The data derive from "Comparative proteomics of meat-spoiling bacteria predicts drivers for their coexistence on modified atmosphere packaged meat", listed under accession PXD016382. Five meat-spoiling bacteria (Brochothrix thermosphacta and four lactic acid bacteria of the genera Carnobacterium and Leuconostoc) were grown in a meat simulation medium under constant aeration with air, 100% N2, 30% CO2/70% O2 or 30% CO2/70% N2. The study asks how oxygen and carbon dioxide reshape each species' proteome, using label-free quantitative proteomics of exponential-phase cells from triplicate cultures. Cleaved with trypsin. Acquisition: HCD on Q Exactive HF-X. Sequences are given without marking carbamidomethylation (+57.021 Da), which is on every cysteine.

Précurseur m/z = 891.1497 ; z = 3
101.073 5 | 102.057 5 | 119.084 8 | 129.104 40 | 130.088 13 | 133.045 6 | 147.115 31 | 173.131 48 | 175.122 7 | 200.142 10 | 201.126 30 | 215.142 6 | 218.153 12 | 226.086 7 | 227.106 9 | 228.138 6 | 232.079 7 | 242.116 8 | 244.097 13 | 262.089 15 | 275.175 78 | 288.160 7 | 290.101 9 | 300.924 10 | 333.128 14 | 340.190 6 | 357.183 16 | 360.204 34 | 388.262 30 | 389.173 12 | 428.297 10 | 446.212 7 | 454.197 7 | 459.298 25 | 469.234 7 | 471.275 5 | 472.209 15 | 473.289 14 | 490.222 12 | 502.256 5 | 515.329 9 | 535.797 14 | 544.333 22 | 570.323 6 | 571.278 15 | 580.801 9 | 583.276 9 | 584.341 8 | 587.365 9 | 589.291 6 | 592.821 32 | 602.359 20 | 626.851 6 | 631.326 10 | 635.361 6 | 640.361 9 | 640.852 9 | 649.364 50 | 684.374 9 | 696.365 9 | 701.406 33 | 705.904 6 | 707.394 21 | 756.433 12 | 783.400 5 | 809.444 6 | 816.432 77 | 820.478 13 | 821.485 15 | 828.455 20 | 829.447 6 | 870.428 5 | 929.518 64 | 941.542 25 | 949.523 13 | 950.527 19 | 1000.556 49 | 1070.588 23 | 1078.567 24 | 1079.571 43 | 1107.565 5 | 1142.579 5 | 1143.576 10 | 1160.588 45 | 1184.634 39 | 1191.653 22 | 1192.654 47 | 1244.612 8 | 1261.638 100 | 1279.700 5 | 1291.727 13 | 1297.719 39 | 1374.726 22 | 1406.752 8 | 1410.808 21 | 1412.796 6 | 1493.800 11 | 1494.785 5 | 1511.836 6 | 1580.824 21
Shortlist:
1. KLSVSSPEIENLITCALDNQALGAK, probability 0.99
Modified residues: only the fixed ones
Formula: C114H195N31O40S
Precursor mass error: +14.0 ppm
Precursor neutral mass: 2670.427 Da
Peaks accounted for:
- 147.115: y1
- 218.153: y2
- 275.175: y3
- 388.262: y4
- 459.298: y5
- 587.365: y6
- 701.406: y7
- 816.432: y8
- 929.518: y9
- 1000.556: y10
- 1160.588: y11
- 580.801: y11++
- 1261.638: y12
- 631.326: y12++
- 1374.726: y13
- 428.297: b4
- 515.329: b5
- 602.359: b6
- 828.455: b8
- 941.542: b9
- 471.275: b9++
- 1070.588: b10
- 535.797: b10++
- 1184.634: b11
- 592.821: b11++
- 1297.719: b12
- 649.364: b12++
- 1410.808: b13
- 705.904: b13++
- 756.433: b14++
- 129.104: y1-H2O
- 130.088: y1-NH3
- 200.142: y2-H2O
- 201.126: y2-NH3
- 684.374: y7-NH3
- 1244.612: y12-NH3
- 1279.700: b12-H2O
- 640.361: b12-H2O++
- 640.852: b12-NH3++
- 215.142: internal-IT
- 226.086: internal-EN-H2O
- 227.106: internal-PE
- 228.138: internal-NL
- 232.079: internal-CA
- 244.097: internal-EN
- 262.089: internal-TC
- 333.128: internal-TCA
- 340.190: internal-PEI
- 357.183: internal-IEN
- 446.212: internal-ITCA
- 469.234: internal-PEIE
- 696.365: internal-PEIENL
- 101.073: imm Q
- 102.057: imm E
- 133.045: imm C(cam)